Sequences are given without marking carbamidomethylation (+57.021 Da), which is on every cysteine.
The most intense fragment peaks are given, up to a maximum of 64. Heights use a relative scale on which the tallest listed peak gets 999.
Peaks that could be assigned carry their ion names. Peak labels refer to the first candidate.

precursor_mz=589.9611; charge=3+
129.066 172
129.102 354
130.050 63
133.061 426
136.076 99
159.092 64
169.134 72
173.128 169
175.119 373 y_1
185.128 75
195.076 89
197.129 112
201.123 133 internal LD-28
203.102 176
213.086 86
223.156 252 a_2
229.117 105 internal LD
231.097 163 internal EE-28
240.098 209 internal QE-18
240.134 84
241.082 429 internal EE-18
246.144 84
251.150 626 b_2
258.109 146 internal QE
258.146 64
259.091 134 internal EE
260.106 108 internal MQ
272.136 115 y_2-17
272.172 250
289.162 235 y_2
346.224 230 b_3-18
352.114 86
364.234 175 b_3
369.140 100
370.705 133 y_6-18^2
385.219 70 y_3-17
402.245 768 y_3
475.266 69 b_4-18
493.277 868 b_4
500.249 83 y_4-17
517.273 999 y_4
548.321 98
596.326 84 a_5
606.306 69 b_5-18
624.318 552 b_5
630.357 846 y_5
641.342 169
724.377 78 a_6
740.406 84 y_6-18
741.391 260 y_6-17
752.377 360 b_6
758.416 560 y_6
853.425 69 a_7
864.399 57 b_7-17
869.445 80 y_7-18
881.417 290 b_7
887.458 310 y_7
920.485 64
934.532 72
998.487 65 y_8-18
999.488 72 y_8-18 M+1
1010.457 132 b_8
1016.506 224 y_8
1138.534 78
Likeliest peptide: HLLEMQEEQLDLNR
Conf.: very strong
Molecular formula: C74H122N22O26S | Precursor mass error: -0.4 ppm | Intensity explained: 77% | Bond coverage: 12 of 13 | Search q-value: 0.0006 | Precursor neutral mass: 1766.861 Da

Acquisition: Proteins were proteolysed with trypsin. The peptide ions were fragmented by HCD; the mass spectrometer was Q Exactive.